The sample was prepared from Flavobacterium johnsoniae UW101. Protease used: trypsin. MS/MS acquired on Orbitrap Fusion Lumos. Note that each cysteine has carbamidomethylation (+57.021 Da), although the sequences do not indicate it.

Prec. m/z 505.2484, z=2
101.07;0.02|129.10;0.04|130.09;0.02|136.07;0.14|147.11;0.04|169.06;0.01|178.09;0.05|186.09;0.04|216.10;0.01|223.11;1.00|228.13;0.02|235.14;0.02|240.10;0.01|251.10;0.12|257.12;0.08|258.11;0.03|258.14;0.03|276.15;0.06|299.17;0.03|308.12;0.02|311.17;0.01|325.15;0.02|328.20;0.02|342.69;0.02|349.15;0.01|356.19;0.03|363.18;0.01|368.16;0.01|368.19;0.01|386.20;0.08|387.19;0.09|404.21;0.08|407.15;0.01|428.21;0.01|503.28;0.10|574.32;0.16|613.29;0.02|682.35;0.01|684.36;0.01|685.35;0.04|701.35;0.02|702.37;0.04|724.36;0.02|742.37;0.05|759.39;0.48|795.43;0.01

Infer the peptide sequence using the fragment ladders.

The neutral mass calculated from the precursor m/z 505.2484 and charge 2+ is 1008.482 Da.

y ladder (C-terminus first), start = water + proton (19.018):
y1 147.11: +128.09 = K
y2 276.15: +129.04 = E
y3 404.21: +128.06 = Q
y4 503.28: +99.07 = V
y5 574.32: +71.04 = A
y6 702.37: +128.05 = Q
y7 759.39: +57.02 = G
Step from the final y ion to the whole peptide (MH+): 250.10 = a mass that would fit S + Y

b series from the N-terminal end, starting value H+ (1.007):
b2 251.10: +250.09 = a mass that would fit S + Y
b3 308.12: +57.02 = G

These steps get as far as [250.09]GQAVQEK, leaving the gaps open.

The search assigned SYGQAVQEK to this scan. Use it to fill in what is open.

SY accounts for the 250.09 gap (calc. 250.095).
Total: 1008.488 Da calculated, 1008.482 Da from the precursor.

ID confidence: firm, 99%
Interpreted peaks:
Q immonium: 101.07
y1-18: 129.10
y1-17: 130.09
Y immonium: 136.07
y1: 147.11
internal-GQ: 186.09
a2: 223.11
internal-VQ: 228.13
internal-QE-18: 240.10
b2: 251.10
internal-GQA: 257.12
internal-QE: 258.11
y2-18: 258.14
y2: 276.15
internal-QAV: 299.17
b3: 308.12
y6-18^2: 342.69
internal-YGQ: 349.15
internal-GQAV: 356.19
y3-18: 386.20
y3-17: 387.19
y3: 404.21
internal-AVQE: 428.21
y4: 503.28
y5: 574.32
y6-18: 684.36
y6-17: 685.35
y6: 702.37
y7-17: 742.37
y7: 759.39